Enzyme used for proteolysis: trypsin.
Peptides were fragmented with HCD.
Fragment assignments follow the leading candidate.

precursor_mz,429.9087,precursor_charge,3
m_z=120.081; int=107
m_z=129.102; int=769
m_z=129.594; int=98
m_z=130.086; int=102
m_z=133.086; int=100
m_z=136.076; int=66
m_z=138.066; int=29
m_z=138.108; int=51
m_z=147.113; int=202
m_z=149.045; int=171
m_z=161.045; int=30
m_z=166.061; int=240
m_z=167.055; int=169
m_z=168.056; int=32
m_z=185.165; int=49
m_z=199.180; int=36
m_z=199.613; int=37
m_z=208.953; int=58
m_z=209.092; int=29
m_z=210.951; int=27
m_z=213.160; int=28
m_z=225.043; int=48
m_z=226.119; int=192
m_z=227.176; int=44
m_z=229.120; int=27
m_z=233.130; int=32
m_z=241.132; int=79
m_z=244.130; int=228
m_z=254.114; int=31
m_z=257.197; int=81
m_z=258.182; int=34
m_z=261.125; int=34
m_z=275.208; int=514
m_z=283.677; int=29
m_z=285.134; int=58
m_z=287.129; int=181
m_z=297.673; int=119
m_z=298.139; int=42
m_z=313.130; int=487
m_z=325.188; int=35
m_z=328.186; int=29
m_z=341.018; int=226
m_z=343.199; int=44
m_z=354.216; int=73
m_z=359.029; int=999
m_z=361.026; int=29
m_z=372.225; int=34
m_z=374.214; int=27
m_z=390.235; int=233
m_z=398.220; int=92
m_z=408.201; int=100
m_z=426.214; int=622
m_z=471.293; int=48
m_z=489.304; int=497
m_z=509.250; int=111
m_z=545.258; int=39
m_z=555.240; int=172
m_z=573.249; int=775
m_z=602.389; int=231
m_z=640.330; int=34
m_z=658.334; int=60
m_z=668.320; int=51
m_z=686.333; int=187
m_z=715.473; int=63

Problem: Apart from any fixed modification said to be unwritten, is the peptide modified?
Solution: Affirmative: formylation on the N-terminus and oxidation on M4.

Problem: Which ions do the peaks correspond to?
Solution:
147.113,y1 +K
275.208,y2 +K
138.108,y2(2+)
390.235,y3 +D
489.304,y4 +V
602.389,y5 +L
715.473,y6 +L
166.061,b1 +[Formyl]-H
313.130,b2 +F
426.214,b3 +L
573.249,b4 +M[Oxidation]
287.129,b4(2+)
686.333,b5 +L
129.102,y1-H2O
130.086,y1-NH3
257.197,y2-H2O
258.182,y2-NH3
129.594,y2-NH3(2+)
372.225,y3-H2O
471.293,y4-H2O
408.201,b3-H2O
509.250,b4-CH4SO
555.240,b4-H2O
668.320,b5-H2O
138.066,a1
285.134,a2
398.220,a3
545.258,a4
658.334,a5
185.165,internal LV-CO
199.180,internal LL-CO
213.160,internal LV
227.176,internal LL
233.130,internal LM[Oxidation]-CO
244.130,internal DK
261.125,internal LM[Oxidation]
328.186,internal LVD
343.199,internal VDK
374.214,internal LM[Oxidation]L
120.081,F immonium

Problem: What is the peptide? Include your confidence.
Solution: [Formyl]-HFLM[Oxidation]LLVDKK
Est. probability: 0.90
Close rivals: none

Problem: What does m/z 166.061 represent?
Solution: m/z 166.061 is identified as b1, representing the first residue (H), charge 1+.

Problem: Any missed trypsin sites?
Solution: 1 skipped, after K9.